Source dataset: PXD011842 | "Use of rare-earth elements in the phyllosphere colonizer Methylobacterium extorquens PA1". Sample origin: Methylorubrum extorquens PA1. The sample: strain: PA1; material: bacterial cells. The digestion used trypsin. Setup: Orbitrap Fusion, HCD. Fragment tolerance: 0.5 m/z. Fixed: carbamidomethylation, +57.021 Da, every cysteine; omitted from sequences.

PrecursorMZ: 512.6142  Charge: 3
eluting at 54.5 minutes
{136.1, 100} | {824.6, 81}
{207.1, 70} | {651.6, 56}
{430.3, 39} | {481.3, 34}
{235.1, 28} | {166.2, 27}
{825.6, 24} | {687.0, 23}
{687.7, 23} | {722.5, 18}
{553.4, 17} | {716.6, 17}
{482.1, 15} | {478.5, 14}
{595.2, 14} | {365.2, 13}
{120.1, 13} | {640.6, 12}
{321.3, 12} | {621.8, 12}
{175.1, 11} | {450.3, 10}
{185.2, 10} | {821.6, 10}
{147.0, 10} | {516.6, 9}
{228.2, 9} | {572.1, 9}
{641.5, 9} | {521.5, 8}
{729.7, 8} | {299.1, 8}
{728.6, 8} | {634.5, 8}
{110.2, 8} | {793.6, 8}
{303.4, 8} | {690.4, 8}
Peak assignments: 110.2 -> imm(H), 136.1 -> imm(Y), 175.1 -> y1, 207.1 -> a2, 235.1 -> b2, 430.3 -> y4, 481.3 -> y9^2, 595.2 -> y11^2, 640.6 -> y6, 651.6 -> y12^2, 687.0 -> y13^2, 824.6 -> y8, 825.6 -> y8 isotope
Shortlist:
* YALNLHPSPLPTGR | 99%
Chemical formula: C70H110N20O19
Calculated mass: 1534.8256 Da
Bonds covered: 8 of 13
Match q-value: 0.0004
Observed mass: 1534.821 Da
Order not shown by the fragments: N4-L5, P7-S8, P9-L10, P11-G13